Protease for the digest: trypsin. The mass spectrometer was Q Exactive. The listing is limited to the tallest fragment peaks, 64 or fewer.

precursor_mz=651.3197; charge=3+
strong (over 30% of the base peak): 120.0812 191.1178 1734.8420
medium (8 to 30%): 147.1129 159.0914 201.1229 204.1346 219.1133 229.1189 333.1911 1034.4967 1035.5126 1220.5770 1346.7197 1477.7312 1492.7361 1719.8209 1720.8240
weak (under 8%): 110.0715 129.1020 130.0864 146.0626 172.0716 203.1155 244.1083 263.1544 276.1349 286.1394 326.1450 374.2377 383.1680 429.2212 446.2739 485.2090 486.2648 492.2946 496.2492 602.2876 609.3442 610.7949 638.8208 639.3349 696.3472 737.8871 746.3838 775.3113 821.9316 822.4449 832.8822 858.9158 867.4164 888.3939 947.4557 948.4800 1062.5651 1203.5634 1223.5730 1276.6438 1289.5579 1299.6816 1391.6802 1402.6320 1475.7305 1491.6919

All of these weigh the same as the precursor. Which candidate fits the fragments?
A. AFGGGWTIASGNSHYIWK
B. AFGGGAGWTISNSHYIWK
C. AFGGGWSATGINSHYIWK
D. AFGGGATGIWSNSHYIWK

D, that is, AFGGGATGIWSNSHYIWK. Totals of matched b and y ions: 9 for A, 10 for B, 9 for C and 12 for D.

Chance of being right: 99%
Annotation: y1 +K = 147.11, y2 +W = 333.19, y3 +I = 446.27, y4 +Y = 609.34, y5 +H = 746.38, y7 +NS = 947.46, y8 +S = 1034.50, y9 +W = 1220.58, y9^2+ = 610.79, y16^2+ = 867.42, b2 +AF = 219.11, b3 +G = 276.13, y1-H2O = 129.10, y1-NH3 = 130.09, y9-NH3 = 1203.56, y9-NH3^2+ = 602.29, y16-NH3^2+ = 858.92, a2 = 191.12, int GGG = 172.07, immonium H = 110.07, immonium F = 120.08, immonium W = 159.09